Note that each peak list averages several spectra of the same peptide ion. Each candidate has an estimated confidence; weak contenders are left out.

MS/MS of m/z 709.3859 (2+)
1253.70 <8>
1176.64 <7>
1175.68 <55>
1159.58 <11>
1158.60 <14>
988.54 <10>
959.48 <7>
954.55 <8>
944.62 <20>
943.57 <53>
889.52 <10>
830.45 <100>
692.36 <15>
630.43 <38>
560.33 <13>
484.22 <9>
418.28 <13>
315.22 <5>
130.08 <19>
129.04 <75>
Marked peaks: y_8 = 830.45 | y_9 = 943.57 | y_6 = 630.43 | y_9 isotope = 944.62 | a_6 = 560.33
Ranking:
1. DKGSSLVTGIVDAR	60%
2. something else	40%

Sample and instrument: organism=Escherichia coli. The fragments were produced by HCD. Fragment m/z values are accurate only to about 0.5.